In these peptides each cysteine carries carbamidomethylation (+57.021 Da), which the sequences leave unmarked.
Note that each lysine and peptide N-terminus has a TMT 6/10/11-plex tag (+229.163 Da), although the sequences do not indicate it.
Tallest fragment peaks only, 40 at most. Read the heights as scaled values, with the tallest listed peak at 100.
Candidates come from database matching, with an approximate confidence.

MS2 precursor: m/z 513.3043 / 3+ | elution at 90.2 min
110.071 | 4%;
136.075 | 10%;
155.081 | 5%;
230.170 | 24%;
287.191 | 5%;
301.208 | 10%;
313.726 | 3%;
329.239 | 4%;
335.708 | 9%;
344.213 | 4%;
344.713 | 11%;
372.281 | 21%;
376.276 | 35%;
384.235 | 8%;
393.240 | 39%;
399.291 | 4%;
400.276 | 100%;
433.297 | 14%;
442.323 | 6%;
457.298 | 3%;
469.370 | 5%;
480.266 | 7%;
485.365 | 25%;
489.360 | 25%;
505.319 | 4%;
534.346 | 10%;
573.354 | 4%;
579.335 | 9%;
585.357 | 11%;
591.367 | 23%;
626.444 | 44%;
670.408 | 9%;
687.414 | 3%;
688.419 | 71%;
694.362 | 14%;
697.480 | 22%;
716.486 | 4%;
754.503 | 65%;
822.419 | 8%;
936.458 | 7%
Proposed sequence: YSVDQNLLK (confidence 99%)
PTMs: only the fixed ones
Theoretical neutral mass: 1536.8917 Da
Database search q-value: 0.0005
Source protein: Thimet oligopeptidase (THOP1, A0ABI7YAK7)
Organism: Felis catus
Measured neutral mass: 1536.891 Da
Peak assignments:
* 136.075 = Y immonium
* 230.170 = intact tag
* 376.276 = y1
* 480.266 = b2
* 489.360 = y2
* 579.335 = b3
* 694.362 = b4
* 716.486 = y4
* 822.419 = b5
* 936.458 = b6

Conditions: Sample organism: Felis catus. Recorded for this sample: material: kidney medulla. Enzymatic digestion was performed using trypsin. Spectrometer: Orbitrap Fusion Lumos.